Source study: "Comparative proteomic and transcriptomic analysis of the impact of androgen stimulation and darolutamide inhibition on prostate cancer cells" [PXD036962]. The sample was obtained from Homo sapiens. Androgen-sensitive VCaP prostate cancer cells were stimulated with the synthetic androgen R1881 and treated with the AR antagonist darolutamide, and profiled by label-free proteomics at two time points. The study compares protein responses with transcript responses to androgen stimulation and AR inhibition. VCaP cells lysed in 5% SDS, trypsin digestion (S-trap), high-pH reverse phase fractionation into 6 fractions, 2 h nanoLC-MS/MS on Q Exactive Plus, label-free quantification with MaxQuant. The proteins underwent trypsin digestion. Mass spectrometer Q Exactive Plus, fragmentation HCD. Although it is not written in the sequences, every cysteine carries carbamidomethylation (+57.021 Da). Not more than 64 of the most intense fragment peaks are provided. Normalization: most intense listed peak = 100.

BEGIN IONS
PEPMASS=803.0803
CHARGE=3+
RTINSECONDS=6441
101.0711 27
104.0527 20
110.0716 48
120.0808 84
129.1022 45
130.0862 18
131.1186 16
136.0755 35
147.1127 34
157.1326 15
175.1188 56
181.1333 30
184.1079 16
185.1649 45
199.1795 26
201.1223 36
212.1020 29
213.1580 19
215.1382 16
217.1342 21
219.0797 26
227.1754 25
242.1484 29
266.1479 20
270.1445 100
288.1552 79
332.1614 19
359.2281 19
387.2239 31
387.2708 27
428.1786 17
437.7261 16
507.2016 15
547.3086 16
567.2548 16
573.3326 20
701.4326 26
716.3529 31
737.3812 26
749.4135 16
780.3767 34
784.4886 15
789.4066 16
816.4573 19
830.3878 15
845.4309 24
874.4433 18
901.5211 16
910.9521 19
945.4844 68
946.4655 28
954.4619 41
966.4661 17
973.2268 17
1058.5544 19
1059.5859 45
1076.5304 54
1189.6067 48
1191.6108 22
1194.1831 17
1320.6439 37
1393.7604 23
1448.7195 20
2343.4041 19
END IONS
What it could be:
1) SSLVLSMLQQMLMEDKADLVR - 90%
Mods: none | Formula: C102H179N27O33S3 | Bond coverage: 15 of 20 | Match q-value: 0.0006 | Protein: RAB11-binding protein RELCH (RELCH, Q9P260) | Residues: 637-657 | Organism: Homo sapiens
Labelled peaks:
ion	m/z
imm(Q)	101.07
imm(M)	104.05
y1	175.12
LV-CO internal	185.16
SL internal	201.12
LV internal	213.16
SM internal	219.08
LQ internal	242.15
b3-H2O	270.14
b3	288.16
LSM internal	332.16
a4	359.23
b4	387.22
y3	387.27
y5	573.33
y6	701.43
y12-NH3²⁺	716.35
y13-NH3²⁺	780.38
y7	816.46
y14²⁺	845.43
y15²⁺	910.95
y8	945.48
y16²⁺	954.46
y9	1076.53
y10	1189.61
y11	1320.64
y12	1448.72